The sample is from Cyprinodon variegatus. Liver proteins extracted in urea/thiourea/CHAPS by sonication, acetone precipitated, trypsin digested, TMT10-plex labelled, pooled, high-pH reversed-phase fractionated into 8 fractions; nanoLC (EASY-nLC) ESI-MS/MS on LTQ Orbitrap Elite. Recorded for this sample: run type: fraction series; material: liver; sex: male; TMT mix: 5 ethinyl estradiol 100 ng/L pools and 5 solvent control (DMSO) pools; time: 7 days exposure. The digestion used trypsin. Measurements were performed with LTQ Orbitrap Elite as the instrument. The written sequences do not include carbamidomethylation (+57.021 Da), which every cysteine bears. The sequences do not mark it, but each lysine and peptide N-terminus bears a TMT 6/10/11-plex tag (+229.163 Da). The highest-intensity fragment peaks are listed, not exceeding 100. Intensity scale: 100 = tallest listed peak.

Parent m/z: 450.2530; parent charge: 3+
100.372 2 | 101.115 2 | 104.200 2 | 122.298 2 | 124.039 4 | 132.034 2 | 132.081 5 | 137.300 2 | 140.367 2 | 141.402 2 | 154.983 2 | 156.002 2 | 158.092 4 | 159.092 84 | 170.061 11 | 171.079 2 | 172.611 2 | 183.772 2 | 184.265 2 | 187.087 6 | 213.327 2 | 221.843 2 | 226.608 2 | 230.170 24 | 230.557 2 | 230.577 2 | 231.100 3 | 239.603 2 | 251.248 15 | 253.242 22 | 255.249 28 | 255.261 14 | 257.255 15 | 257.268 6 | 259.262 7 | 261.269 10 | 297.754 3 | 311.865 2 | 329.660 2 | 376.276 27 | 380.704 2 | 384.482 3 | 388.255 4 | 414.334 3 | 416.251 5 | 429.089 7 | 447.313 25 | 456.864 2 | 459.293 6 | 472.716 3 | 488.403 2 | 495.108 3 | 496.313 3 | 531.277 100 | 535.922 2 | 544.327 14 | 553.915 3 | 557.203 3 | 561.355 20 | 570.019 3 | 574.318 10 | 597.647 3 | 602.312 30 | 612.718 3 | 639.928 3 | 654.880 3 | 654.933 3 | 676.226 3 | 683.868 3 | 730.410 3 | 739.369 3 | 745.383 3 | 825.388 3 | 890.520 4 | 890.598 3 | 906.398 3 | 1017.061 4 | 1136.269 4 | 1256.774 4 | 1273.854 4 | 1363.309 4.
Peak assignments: y1+ (376.276), y2+ (447.313), y3+ (561.355), b1+ (416.251), b2+ (531.277), b3+ (602.312), y3-NH3+ (544.327), y4-NH3+ (730.410), a1+ (388.255), a3+ (574.318), imm. W (159.092), cleaved tag (230.170)
Potential peptides:
1) WDAWNAK - 0.98
Mods: only the fixed ones; Matched intensity: 53%; Cleavages seen: 6 of 6; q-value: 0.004; From protein: Diazepam binding inhibitor, acyl-CoA binding protein (A0A3Q2GR28); Order taken from the database: none